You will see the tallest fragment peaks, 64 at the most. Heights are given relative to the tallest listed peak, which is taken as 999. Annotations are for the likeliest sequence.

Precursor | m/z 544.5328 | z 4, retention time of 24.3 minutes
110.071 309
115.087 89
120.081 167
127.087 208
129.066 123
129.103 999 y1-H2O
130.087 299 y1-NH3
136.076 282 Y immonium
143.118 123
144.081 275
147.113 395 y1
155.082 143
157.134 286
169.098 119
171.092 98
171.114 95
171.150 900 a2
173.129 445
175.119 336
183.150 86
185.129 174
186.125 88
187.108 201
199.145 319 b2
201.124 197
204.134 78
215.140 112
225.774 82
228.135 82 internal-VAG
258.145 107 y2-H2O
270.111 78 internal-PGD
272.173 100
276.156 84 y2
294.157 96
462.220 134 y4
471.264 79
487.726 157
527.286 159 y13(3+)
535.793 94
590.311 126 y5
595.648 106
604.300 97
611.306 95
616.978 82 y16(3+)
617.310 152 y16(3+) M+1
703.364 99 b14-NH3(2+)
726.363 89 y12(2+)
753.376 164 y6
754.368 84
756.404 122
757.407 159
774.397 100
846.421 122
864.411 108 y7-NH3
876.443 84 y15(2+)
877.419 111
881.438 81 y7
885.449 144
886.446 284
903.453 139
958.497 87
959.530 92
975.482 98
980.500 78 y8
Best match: VVAGPGDKPM[Oxidation]INVQYKGEEK - very high
Modifications: oxidation on M10
Theoretical neutral mass: 2174.1042 Da
Precursor mass error: -0.9 ppm
Backbone bonds with an ion: 12 of 19
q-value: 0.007
Observed mass: 2174.102 Da

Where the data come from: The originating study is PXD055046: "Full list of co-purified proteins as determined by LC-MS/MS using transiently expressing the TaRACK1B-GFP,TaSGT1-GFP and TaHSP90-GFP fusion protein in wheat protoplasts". The sample was sourced from Triticum aestivum. The sample: material: protoplasts; genotype: transient expression of TaSGT1-GFP; treatment: bait TaSGT1-GFP; time: 16 h after transfection; extract: immunoprecipitation eluate. The proteins were cleaved with trypsin. Fragmentation was done with HCD.